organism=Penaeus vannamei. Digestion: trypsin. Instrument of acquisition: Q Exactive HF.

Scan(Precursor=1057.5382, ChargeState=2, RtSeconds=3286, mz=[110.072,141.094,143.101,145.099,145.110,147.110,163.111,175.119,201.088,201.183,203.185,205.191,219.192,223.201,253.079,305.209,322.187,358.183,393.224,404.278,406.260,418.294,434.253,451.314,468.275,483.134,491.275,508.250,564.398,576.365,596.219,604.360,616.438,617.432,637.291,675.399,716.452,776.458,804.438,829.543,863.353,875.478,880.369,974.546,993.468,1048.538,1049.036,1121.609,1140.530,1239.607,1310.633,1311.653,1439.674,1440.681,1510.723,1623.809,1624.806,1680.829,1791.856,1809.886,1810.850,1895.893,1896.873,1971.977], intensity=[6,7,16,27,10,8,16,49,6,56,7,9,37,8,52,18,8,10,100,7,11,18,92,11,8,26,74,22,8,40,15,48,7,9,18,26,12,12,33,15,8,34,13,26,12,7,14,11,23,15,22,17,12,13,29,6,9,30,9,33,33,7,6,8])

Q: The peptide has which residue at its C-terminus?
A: R, arginine.

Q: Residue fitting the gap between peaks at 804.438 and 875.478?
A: Between the peaks lies a gap of 71.040, matching alanine (A), for which the residue mass is 71.037.

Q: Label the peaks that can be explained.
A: {"y1": 175.119, "int(AE)": 201.088, "y2": 322.187, "y3": 393.224, "a1": 406.260, "b1": 434.253, "b2": 491.275, "y4": 508.250, "a3": 576.365, "b3": 604.360, "y5": 637.291, "b4": 675.399, "b5": 804.438, "y7-NH3": 863.353, "b6": 875.478, "y7": 880.369, "b7": 974.546, "y8": 993.468, "precursor-H2O(2+)": 1048.538, "precursor-NH3(2+)": 1049.036, "b8": 1121.609, "y9": 1140.530, "y10": 1239.607, "y11": 1310.633, "y12": 1439.674, "y12 iso1": 1440.681, "y13": 1510.723, "y14": 1623.809, "y14 iso1": 1624.806, "y15": 1680.829}

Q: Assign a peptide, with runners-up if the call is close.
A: [iTRAQ8plex]-EGIAEAVFLNEEDAFR [confident]

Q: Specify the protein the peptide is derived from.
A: RRM domain-containing protein (C7M84_001694, A0A423TSY9), residues 404 to 419.